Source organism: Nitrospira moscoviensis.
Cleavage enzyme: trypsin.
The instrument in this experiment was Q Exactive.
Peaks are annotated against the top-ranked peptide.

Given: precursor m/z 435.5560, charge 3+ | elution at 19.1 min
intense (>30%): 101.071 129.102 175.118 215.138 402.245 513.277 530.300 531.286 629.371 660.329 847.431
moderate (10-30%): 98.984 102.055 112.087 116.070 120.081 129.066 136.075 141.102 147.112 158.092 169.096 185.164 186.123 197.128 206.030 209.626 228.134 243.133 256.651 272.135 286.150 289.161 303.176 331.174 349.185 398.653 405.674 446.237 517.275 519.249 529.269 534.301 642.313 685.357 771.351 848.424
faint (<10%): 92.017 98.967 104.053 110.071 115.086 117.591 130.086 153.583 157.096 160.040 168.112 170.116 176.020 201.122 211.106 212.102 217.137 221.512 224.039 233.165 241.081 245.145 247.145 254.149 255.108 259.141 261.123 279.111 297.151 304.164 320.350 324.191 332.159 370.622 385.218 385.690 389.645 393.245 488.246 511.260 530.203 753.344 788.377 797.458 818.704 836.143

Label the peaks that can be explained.
imm Q (101.07) | imm E (102.06) | imm R-NH3 (112.09) | imm Y (136.08) | y1-NH3+ (158.09) | b2-H2O+ (168.11) | b2-NH3+ (169.10) | y1+ (175.12) | b2+ (186.12) | b5++ (259.14) | y2-NH3+ (272.14) | y2+ (289.16) | b3-H2O+ (331.17) | b3-NH3+ (332.16) | b3+ (349.19) | y3-NH3+ (385.22) | y6-H2O++ (385.69) | y3+ (402.25) | b4+ (446.24) | y4-H2O+ (513.28) | b5+ (517.28) | y4+ (531.29) | y5-H2O+ (642.31) | y5+ (660.33)

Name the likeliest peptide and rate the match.
  GKYPAQEEINR (confidence 99%)

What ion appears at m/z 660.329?
The signal at m/z 660.329 is annotated y5+: the last 5 residues (EEINR), charge 1+.

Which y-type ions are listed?
y1, y2, y3, y4 and y5.

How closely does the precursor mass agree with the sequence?
theoretical_mz=435.5580; error=-4.5 ppm.

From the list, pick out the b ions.
b2, b3, b4 and b5.